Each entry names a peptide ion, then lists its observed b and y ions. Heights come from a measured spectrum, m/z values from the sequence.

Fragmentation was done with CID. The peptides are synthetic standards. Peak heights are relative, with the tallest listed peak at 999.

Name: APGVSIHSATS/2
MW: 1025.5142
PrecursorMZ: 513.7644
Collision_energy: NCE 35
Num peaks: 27
169.097 60 b2
207.098 110 y2
226.119 120 b3
278.135 10 y3
308.158 20 y6^2+
325.187 220 b4
331.685 20 b7^2+
351.674 40 y7^2+
365.167 180 y4
375.201 270 b8^2+
401.209 130 y8^2+
410.719 180 b9^2+
412.219 100 b5
429.719 100 y9^2+
461.243 989 b10^2+
478.246 999 y10^2+
502.226 969 y5
525.303 50 b6
615.310 170 y6
662.362 250 b7
702.342 460 y7
749.394 150 b8
801.410 50 y8
820.431 340 b9
858.432 260 y9
921.479 80 b10
955.484 20 y10

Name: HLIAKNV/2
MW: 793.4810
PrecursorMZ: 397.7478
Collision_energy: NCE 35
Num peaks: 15
118.086 20 y1
216.134 10 y4^2+
232.129 220 y2
251.150 999 b2
282.187 90 b5^2+
329.218 20 y6^2+
339.208 330 b6^2+
360.224 80 y3
364.234 220 b3
431.261 190 y4
435.271 220 b4
544.345 889 y5
563.366 599 b5
657.429 230 y6
677.409 30 b6

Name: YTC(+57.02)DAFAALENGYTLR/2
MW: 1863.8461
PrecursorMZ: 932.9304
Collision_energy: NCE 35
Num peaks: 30
288.203 20 y2
389.251 200 y3
425.149 20 b3
483.256 20 y8^2+
540.176 70 b4
552.314 140 y4
609.336 220 y5
611.213 100 b5
720.859 10 y13^2+
723.378 500 y6
758.281 230 b6
800.875 180 y14^2+
829.319 280 b7
851.399 70 y15^2+
852.421 919 y7
900.356 430 b8
965.505 949 y8
1013.440 340 b9
1036.542 999 y9
1107.579 949 y10
1142.482 290 b10
1254.648 539 y11
1256.525 130 b11
1313.547 100 b12
1325.685 160 y12
1440.712 120 y13
1476.610 170 b13
1577.658 50 b14
1600.742 10 y14
1690.742 70 b15

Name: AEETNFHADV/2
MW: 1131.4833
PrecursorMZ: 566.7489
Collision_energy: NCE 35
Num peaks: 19
201.087 320 b2
233.113 40 y2
304.150 30 y3
330.130 130 b3
431.177 100 b4
441.209 260 y4
450.696 20 b8^2+
466.709 120 y8^2+
508.209 619 b9^2+
531.230 50 y9^2+
545.220 120 b5
588.278 280 y5
692.289 100 b6
702.321 300 y6
803.368 539 y7
829.348 90 b7
900.385 70 b8
932.411 999 y8
1015.412 110 b9

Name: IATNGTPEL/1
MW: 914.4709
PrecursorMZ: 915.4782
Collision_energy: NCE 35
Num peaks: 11
358.197 692 y3
400.219 51 b4
457.241 26 b5
459.245 128 y4
516.266 51 y5
558.288 999 b6
630.309 102 y6
655.341 26 b7
731.357 538 y7
784.384 282 b8
802.394 51 y8

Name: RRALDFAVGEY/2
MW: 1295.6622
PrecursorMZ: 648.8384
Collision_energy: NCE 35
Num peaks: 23
306.682 310 b5^2+
311.124 20 y2
313.210 30 b2
368.145 50 y3
380.217 60 b6^2+
384.247 20 b3
415.735 240 b7^2+
465.269 260 b8^2+
467.214 150 y4
493.780 190 b9^2+
497.331 60 b4
538.251 20 y5
558.301 769 b10^2+
570.788 70 y10^2+
612.358 999 b5
685.319 350 y6
759.426 30 b6
800.346 10 y7
830.463 40 b7
913.430 80 y8
929.532 20 b8
986.553 10 b9
1140.568 20 y10

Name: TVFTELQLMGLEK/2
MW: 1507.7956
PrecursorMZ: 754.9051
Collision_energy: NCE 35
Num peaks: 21
276.155 70 y2
348.192 50 b3
389.239 90 y3
446.261 769 y4
449.239 30 b4
577.301 430 y5
578.282 160 b5
654.847 999 y11^2+
690.385 380 y6
691.366 200 b6
818.444 380 y7
819.425 220 b7
931.528 470 y8
932.509 390 b8
1060.571 200 y9
1063.549 450 b9
1120.571 110 b10
1161.618 270 y10
1233.655 100 b11
1308.687 440 y11
1362.697 110 b12

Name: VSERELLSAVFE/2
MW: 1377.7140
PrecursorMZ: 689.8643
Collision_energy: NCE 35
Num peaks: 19
295.129 460 y2
394.197 60 y3
465.234 50 y4
472.251 20 b4
493.269 160 b9^2+
542.803 410 b10^2+
552.266 160 y5
596.814 10 y10^2+
601.294 30 b5
616.338 450 b11^2+
640.330 20 y11^2+
665.350 70 y6
714.378 90 b6
778.435 20 y7
827.462 340 b7
914.494 150 b8
985.531 260 b9
1084.600 999 b10
1231.668 30 b11

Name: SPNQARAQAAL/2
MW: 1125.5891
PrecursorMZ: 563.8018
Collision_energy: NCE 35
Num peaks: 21
185.092 20 b2
203.139 60 y2
274.176 40 y3
299.135 30 b3
402.235 30 y4
414.738 10 y8^2+
427.194 260 b4
462.736 450 b9^2+
471.759 140 y9^2+
473.272 50 y5
498.231 999 b5
520.286 130 y10^2+
629.373 120 y6
654.332 80 b6
700.410 300 y7
725.369 80 b7
828.469 140 y8
853.427 190 b8
924.465 120 b9
942.512 70 y9
995.502 40 b10

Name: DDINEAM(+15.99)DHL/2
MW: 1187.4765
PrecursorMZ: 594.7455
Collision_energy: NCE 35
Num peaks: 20
231.061 80 b2
269.161 40 y2
344.145 200 b3
366.155 40 y6^2+
384.188 140 y3
423.177 40 y7^2+
458.188 120 b4
479.719 480 y8^2+
529.198 519 b9^2+
531.223 360 y4
537.232 280 y9^2+
587.231 220 b5
602.260 500 y5
658.268 120 b6
731.303 380 y6
805.303 100 b7
845.346 999 y7
920.330 20 b8
958.430 100 y8
1057.389 40 b9